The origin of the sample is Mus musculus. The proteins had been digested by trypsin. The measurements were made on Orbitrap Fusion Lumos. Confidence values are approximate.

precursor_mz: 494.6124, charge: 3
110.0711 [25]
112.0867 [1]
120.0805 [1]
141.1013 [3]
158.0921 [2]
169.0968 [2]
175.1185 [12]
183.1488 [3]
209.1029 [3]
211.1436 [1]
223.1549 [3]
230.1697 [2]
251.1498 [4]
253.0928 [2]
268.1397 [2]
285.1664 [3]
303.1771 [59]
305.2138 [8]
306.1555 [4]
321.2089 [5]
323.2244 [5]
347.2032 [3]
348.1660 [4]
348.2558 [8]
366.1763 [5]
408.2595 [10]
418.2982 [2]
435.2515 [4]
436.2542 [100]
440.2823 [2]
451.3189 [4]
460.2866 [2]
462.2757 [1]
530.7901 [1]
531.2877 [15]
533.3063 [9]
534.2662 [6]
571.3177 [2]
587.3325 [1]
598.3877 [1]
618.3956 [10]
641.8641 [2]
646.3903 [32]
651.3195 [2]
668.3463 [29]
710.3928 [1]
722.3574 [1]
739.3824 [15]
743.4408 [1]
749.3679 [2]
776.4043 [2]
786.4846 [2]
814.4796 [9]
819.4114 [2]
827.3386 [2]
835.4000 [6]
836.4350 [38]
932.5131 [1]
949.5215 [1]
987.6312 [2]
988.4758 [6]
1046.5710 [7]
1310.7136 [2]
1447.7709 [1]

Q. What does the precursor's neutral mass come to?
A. A neutral mass of 1480.815 Da follows from (m/z − 1.00728) × 3.

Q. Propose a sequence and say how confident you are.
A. (tmtpro)-MPLPAHLDQR (0.99)

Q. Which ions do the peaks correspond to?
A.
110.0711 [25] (imm H)
112.0867 [1] (imm R-NH3)
120.0805 [1] (?)
141.1013 [3] (internal-PA-CO)
158.0921 [2] (y1-NH3)
169.0968 [2] (internal-PA)
175.1185 [12] (y1)
183.1488 [3] (internal-PL-CO)
209.1029 [3] (internal-AH)
211.1436 [1] (internal-PL)
223.1549 [3] (internal-HL-CO)
230.1697 [2] (?)
251.1498 [4] (internal-HL)
253.0928 [2] (?)
268.1397 [2] (?)
285.1664 [3] (y2-H2O)
303.1771 [59] (y2)
305.2138 [8] (intact tag)
306.1555 [4] (internal-PAH)
321.2089 [5] (?)
323.2244 [5] (?)
347.2032 [3] (?)
348.1660 [4] (?)
348.2558 [8] (?)
366.1763 [5] (internal-HLD)
408.2595 [10] (a1)
418.2982 [2] (?)
435.2515 [4] (?)
436.2542 [100] (b1)
440.2823 [2] (?)
451.3189 [4] (?)
460.2866 [2] (?)
462.2757 [1] (?)
530.7901 [1] (?)
531.2877 [15] (y4)
533.3063 [9] (b2)
534.2662 [6] (internal-PAHLD)
571.3177 [2] (?)
587.3325 [1] (?)
598.3877 [1] (?)
618.3956 [10] (a3)
641.8641 [2] (?)
646.3903 [32] (b3)
651.3195 [2] (y5-NH3)
668.3463 [29] (y5)
710.3928 [1] (?)
722.3574 [1] (y6-NH3)
739.3824 [15] (y6)
743.4408 [1] (b4)
749.3679 [2] (?)
776.4043 [2] (?)
786.4846 [2] (a5)
814.4796 [9] (b5)
819.4114 [2] (y7-NH3)
827.3386 [2] (?)
835.4000 [6] (?)
836.4350 [38] (y7)
932.5131 [1] (?)
949.5215 [1] (y8)
987.6312 [2] (?)
988.4758 [6] (?)
1046.5710 [7] (y9)
1310.7136 [2] (?)
1447.7709 [1] (?)